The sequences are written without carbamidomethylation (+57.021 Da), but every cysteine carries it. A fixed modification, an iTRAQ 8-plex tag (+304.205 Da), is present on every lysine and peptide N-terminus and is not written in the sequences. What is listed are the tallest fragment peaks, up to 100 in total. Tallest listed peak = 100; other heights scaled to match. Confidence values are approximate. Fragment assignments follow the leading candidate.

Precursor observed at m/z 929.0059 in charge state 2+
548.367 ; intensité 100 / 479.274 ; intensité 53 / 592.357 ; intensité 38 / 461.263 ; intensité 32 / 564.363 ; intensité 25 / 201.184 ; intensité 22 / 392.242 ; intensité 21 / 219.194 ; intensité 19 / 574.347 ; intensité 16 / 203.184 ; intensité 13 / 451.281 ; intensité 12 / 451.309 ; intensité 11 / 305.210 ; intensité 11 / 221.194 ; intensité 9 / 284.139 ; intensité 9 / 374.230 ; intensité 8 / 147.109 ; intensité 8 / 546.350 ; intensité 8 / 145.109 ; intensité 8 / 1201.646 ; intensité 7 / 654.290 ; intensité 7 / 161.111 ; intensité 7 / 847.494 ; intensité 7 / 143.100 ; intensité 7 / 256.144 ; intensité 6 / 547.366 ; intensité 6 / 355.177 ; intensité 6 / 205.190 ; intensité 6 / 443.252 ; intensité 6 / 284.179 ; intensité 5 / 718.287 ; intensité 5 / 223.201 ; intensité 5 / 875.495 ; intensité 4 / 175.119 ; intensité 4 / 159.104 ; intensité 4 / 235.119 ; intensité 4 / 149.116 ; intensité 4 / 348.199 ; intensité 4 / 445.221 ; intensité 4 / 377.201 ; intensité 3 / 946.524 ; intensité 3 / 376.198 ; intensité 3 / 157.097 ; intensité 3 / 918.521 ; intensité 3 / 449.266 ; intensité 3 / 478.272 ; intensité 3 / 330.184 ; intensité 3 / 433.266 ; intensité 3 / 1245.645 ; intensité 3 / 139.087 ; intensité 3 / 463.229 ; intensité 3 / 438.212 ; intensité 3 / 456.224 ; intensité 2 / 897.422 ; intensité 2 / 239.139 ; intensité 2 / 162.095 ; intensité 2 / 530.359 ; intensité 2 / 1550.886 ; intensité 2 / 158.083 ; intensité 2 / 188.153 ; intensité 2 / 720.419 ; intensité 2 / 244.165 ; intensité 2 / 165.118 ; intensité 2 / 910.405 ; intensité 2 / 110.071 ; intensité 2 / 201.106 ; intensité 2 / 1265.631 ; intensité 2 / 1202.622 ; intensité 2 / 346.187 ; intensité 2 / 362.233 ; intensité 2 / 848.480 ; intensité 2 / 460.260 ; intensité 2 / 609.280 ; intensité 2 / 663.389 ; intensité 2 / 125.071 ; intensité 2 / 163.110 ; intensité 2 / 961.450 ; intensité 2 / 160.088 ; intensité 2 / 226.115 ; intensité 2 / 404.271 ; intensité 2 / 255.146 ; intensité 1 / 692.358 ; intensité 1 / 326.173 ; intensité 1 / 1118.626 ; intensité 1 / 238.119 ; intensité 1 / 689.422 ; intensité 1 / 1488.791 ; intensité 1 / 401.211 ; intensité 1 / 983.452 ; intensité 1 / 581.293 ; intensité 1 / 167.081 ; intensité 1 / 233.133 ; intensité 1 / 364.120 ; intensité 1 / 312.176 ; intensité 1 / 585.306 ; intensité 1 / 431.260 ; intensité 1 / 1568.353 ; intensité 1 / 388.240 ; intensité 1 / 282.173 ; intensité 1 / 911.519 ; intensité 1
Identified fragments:
548.367 → y2
663.389 → y3
1265.631 → y8
392.242 → b1
479.274 → b2
592.357 → b3
875.495 → b5
946.524 → b6
530.359 → y2-H2O
1201.646 → y8-CH4SO
461.263 → b2-H2O
574.347 → b3-H2O
451.281 → a2
564.363 → a3
847.494 → a5
256.144 → int PW-CO
284.139 → int PW
355.177 → int PWA
456.224 → int PWAT
718.287 → int PWATM[+15.9949]D
305.210 → tag ion
First choice: SSIPWATM[+15.9949]DPK (firm)
Modifications: oxidation on M8 | Matched intensity: 56% | Bond coverage: 7 of 10 | Source protein: Uncharacterized protein (PTTT1_LOCUS2700, A0A8J9X2N5) | Position in protein: 27-37 | Measured neutral mass: 1855.997 Da | Termini: one end was not made by the enzyme | Stretches of unproven order: P4-W5, T7-M8, P10-K11

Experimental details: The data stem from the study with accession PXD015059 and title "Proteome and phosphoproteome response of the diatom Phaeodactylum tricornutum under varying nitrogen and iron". The biological material was derived from Phaeodactylum tricornutum. Sample conditions: material: cells. Protein digestion was performed with trypsin. Data acquired on LTQ Orbitrap Velos.